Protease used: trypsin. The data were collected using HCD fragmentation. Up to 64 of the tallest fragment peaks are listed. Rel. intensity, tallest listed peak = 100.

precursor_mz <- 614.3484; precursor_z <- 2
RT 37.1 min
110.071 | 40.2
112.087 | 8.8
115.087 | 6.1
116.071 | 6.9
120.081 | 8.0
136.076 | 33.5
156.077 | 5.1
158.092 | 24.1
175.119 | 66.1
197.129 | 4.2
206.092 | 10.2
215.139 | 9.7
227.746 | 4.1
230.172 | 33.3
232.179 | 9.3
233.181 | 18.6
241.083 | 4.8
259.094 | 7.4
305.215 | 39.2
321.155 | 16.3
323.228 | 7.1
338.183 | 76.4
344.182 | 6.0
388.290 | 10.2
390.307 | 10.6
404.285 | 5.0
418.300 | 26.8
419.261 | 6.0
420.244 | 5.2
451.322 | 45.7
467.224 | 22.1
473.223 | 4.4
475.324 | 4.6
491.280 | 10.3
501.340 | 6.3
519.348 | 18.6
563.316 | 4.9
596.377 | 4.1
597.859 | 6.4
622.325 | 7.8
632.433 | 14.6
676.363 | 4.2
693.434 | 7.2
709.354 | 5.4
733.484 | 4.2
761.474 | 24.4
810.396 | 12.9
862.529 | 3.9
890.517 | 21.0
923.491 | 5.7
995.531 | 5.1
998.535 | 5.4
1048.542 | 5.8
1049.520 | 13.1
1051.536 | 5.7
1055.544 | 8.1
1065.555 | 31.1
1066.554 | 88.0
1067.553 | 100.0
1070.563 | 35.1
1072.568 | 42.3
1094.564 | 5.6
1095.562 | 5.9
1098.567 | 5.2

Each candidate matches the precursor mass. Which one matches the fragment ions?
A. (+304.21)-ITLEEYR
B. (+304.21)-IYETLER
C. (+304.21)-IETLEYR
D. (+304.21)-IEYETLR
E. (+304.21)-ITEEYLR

A
Matches (b and y ions) = 10 for A, 3 for B, 7 for C, 3 for D and 5 for E.

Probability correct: 99%
Annotated peaks: 175.12 = y(1)+ | 338.18 = y(2)+ | 467.22 = y(3)+ | 709.35 = y(5)+ | 810.40 = y(6)+ | 418.30 = b(1)+ | 519.35 = b(2)+ | 632.43 = b(3)+ | 761.47 = b(4)+ | 890.52 = b(5)+ | 158.09 = y(1)-NH3+ | 321.16 = y(2)-NH3+ | 501.34 = b(2)-H2O+ | 390.31 = a(1)+ | 733.48 = a(4)+ | 344.18 = TLE internal | 473.22 = TLEE internal | 112.09 = imm R-NH3 | 136.08 = imm Y | 305.22 = whole tag